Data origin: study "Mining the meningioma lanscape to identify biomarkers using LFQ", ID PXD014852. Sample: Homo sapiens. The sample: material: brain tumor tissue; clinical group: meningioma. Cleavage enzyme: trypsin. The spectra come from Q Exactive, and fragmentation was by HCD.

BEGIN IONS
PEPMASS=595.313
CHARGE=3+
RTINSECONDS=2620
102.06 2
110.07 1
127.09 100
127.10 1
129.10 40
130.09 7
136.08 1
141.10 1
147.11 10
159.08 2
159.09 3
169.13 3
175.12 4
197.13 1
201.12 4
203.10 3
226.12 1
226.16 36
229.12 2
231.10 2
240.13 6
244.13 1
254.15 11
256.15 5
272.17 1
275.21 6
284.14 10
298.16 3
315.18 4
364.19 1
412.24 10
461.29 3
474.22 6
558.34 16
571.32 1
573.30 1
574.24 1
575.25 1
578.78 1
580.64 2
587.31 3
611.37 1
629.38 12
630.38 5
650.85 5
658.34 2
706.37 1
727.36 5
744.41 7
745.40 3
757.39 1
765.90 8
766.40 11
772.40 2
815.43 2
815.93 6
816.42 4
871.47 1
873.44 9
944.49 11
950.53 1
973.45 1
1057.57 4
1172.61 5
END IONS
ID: [+57.0215]-PVTEKDLAEDAPWKK 0.90
Molecular formula: C80H126N20O26
Theoretical neutral mass: 1782.9152 Da
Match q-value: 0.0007
Observed mass: 1782.917 Da
Order taken from the database: T3-E4
Fragment annotation: 127.09 = a1, 129.10 = y1-H2O, 226.16 = a2, 558.34 = y4, 629.38 = y5, 766.40 = y13++ 13C, 944.49 = y8, 254.15 = b2, 147.11 = y1, 412.24 = int(PWK), 284.14 = int(PW), 873.44 = y7, 765.90 = y13++, 130.09 = y1-NH3, 744.41 = y6, 275.21 = y2, 474.22 = int(TEKD), 650.85 = y11++, 1172.61 = y10, 256.15 = int(PW-CO), 727.36 = b6, 315.18 = int(WK), 201.12 = int(VT), 1057.57 = y9, 159.09 = Imm-W, 461.29 = y3, 298.16 = b5-NH3++, 203.10 = int(TE-CO), 815.43 = y14++, 229.12 = int(DL), 102.06 = Imm-E, 231.10 = int(TE), 244.13 = int(KD), 706.37 = y12-H2O++, 364.19 = b6++